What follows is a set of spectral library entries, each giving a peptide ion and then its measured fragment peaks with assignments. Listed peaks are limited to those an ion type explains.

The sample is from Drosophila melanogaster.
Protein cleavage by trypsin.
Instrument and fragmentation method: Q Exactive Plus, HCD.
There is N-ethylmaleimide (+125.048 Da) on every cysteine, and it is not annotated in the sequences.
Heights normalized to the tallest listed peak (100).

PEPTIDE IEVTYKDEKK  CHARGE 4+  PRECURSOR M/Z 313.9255
102.06	12	immonium E
129.10	50	y1-H2O
129.59	4	y2-NH3²⁺
130.09	14	y1-NH3
136.08	21	immonium Y
147.11	18	y1
173.13	3	VT-CO internal
183.11	58	VT-H2O internal
193.62	100	y3-H2O²⁺
201.12	22	VT internal
202.63	23	y3²⁺
215.14	23	a2
237.12	22	TY-CO internal
240.13	5	EK-H2O internal
243.13	18	b2
258.15	9	EK internal
258.18	3	y2-NH3
265.12	5	TY internal
275.21	9	y2
292.17	5	YK internal
304.50	4	y7³⁺
315.68	3	y5-NH3²⁺
324.19	9	y5²⁺
386.24	4	y3-H2O
396.72	4	y6-H2O²⁺
404.25	4	y3
405.72	21	y6²⁺
407.19	5	YKD internal
447.24	10	y7-H2O²⁺
456.25	51	y7²⁺
501.27	5	y4-H2O
505.78	3	y8²⁺
508.24	10	TYKD internal
519.28	11	y4
647.37	13	y5
Assignment confidence: 0.99